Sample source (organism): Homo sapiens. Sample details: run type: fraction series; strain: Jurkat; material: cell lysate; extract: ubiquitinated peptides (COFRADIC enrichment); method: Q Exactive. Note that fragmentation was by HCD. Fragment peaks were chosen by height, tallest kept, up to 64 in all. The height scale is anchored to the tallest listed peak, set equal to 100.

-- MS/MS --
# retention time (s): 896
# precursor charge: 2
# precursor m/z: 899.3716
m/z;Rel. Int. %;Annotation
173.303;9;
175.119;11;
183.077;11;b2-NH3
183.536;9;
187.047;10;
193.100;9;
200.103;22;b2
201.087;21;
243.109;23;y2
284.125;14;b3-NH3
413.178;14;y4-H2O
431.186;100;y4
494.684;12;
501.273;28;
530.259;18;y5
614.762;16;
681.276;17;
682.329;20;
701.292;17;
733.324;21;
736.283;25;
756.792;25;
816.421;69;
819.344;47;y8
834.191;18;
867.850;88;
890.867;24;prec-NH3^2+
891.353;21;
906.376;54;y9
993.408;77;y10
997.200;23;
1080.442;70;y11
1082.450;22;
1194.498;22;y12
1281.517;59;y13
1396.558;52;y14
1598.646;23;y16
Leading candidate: AQTTN[+0.9840]SNSSSSSDVSTHS, probable; AQ[+0.9840]TTNSNSSSSSDVSTHS, unlikely
Mods: deamidation on N5; Formula: C67H108N22O36; Theoretical neutral mass: 1796.7297 Da; Mass error: -0.6 ppm; Bonds covered: 11 of 17; From protein: CLIP-associating protein 1 (CLASP1, Q7Z460); Residues: 1521-1538; Neutral mass: 1796.729 Da; Order taken from the database: A1-Q2, S11-D13, S15-T16, H17-S18